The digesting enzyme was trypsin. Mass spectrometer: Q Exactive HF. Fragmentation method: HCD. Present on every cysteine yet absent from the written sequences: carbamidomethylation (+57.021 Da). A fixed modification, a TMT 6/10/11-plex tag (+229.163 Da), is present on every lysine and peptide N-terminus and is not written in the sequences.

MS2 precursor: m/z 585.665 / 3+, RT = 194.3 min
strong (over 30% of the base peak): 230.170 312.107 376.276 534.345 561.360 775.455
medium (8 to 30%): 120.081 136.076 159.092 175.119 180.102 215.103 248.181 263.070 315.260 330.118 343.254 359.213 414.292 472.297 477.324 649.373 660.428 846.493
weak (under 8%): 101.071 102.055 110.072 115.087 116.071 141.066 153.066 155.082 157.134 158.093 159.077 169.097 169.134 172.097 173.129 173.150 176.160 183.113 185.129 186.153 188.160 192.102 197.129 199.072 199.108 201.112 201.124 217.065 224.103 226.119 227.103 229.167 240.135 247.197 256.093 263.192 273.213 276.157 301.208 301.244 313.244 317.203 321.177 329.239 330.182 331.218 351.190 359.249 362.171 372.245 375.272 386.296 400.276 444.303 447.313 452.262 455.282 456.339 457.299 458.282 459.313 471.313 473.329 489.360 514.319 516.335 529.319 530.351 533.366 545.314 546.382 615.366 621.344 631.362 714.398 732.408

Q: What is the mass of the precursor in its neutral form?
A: Multiplying (m/z − 1.00728) by 3 gives a neutral mass of 1753.973 Da.

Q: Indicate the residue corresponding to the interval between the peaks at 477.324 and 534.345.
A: A difference of 57.021 is observed; it matches glycine (G), residue mass 57.021.

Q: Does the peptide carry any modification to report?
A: Yes; oxidation on M8.

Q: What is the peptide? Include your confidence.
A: LAFVDALM[Oxidation]DGTK [very high, 99%]

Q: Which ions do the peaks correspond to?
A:
120.081	imm(F)
141.066	int. GT-H2O
157.134	int. AL-CO
159.077	int. GT
185.129	int. AL
215.103	int. VD
230.170	whole tag
263.070	int. M[Oxidation]D
315.260	a1
343.254	b1
359.249	y1-NH3
362.171	int. FVD
376.276	y1
386.296	a2
414.292	b2
459.313	y2-H2O
477.324	y2
516.335	y3-H2O
533.366	a3
534.345	y3
561.360	b3
631.362	y4-H2O
649.373	y4
660.428	b4
732.408	y5-CH4SO
775.455	b5
846.493	b6

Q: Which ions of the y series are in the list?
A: y1, y2, y3 and y4.

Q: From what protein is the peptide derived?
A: Myosin motor domain-containing protein (EHUX00137_LOCUS31755, A0A7S3T3X6), residues 776 to 787; the same sequence is also encoded elsewhere (other genes: 1).